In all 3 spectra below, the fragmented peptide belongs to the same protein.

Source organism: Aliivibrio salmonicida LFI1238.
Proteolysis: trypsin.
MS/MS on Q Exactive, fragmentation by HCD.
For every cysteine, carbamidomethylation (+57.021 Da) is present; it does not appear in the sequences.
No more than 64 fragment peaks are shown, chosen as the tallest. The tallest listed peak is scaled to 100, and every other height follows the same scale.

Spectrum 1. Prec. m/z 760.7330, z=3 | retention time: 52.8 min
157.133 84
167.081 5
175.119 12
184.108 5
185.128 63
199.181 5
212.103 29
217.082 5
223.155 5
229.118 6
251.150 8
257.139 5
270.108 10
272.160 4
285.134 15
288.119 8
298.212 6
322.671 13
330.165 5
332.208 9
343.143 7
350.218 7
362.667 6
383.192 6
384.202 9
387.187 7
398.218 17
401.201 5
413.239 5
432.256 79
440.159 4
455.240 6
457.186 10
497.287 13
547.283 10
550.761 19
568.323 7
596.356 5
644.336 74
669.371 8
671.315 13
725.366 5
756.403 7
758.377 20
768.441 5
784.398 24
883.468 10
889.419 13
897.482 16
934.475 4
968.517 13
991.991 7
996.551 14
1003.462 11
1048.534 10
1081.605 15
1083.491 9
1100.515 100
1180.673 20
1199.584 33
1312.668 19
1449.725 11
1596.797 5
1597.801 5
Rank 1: ALLDTAVFHIVPNMNPDGSIR (confidence 99%)
Assigned peaks: a2 157.133, y1 175.119, internal-PN-CO 184.108, b2 185.128, internal-PN 212.103, internal-DT 217.082, internal-HI-CO 223.155, internal-LD 229.118, internal-HI 251.150, internal-FH-CO 257.139, internal-PDG 270.108, internal-TAV 272.160, internal-FH 285.134, internal-DTA 288.119, b3 298.212, y6^2 322.671, internal-LDT 330.165, internal-PNM 343.143, internal-HIV 350.218, internal-VFH 384.202, internal-DTAV 387.187, internal-FHI 398.218, internal-LDTA 401.201, b4 413.239, y4 432.256, internal-AVFH 455.240, internal-PNMN 457.186, internal-VFHI 497.287, y5 547.283, y10^2 550.761, y6 644.336, y13^2 725.366, y7 758.377, y8 889.419, y17^2 934.475, b9 968.517, y18^2 991.991, y9 1003.462, y19^2 1048.534, b10 1081.605, y10-NH3 1083.491, y10 1100.515, b11 1180.673, y11 1199.584, y12 1312.668, y13 1449.725, y14 1596.797, y14+i 1597.801

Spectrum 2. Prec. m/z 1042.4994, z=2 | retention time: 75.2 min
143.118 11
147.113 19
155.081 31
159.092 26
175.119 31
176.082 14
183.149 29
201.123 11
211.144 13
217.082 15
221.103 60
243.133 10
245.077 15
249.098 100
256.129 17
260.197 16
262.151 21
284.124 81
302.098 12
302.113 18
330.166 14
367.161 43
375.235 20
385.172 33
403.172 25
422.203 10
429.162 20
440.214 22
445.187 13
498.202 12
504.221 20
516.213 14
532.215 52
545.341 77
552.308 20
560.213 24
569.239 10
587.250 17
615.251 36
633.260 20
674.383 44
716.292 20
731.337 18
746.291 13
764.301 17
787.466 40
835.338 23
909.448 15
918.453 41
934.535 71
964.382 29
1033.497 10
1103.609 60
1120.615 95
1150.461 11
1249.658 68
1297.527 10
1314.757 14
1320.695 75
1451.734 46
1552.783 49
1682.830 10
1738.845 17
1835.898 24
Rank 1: (pyro)-QHPGETMAEWFIEGLLSR (confidence 99%)
Assigned peaks: internal-PG 155.081, imm(W) 159.092, y1 175.119, internal-LS 201.123, a2 221.103, internal-IE 243.133, b2 249.098, y2 262.151, internal-PGE 284.124, y3 375.235, internal-PGET 385.172, b4 403.172, a5 504.221, internal-PGETM 516.213, b5 532.215, y5 545.341, internal-PGETMA 587.250, b6-H2O 615.251, b6 633.260, y6 674.383, b7-H2O 746.291, b7 764.301, y7 787.466, b8 835.338, y16-H2O^2 909.448, y16^2 918.453, y8 934.535, b9 964.382, precursor-H2O^2 1033.497, y9 1120.615, b10 1150.461, y10 1249.658, b11 1297.527, y11 1320.695, y12 1451.734, y13 1552.783, y15 1738.845, y16 1835.898

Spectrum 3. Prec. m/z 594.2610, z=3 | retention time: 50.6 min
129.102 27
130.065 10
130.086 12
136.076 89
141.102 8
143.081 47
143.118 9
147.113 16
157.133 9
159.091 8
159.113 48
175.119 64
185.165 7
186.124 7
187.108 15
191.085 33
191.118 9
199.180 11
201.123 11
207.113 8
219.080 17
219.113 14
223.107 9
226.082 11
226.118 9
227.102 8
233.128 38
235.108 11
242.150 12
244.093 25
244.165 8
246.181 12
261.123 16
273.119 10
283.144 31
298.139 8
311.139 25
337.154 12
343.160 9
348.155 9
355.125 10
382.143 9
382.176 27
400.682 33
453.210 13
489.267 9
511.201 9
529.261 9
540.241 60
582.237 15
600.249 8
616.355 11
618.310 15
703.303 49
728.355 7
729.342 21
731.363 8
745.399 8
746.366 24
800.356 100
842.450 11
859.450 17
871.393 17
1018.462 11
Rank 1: SMYFAYFAPYSYDR (confidence 99%)
Assigned peaks: imm(Y) 136.076, y1 175.119, a2 191.085, internal-FA-CO 191.118, internal-AY-CO 207.113, b2 219.080, internal-FA 219.113, internal-PY-CO 233.128, internal-AY 235.108, internal-PY 261.123, y2-NH3 273.119, internal-YF-CO 283.144, internal-YF 311.139, internal-PYS 348.155, b3 382.143, internal-YFA 382.176, y6^2 400.682, y3 453.210, b4-H2O 511.201, y4 540.241, b5-H2O 582.237, b5 600.249, y5 703.303, y6 800.356, y7 871.393, y8 1018.462

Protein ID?
Zinc carboxypeptidase (VSAL_II0079, B6EQ65).

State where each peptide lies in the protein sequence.
SMYFAYFAPYSYDR (103-116), QHPGETMAEWFIEGLLSR (165-182), ALLDTAVFHIVPNMNPDGSIR (193-213).

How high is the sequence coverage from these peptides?
The coverage comes to 53 of 374 residues, or 14%.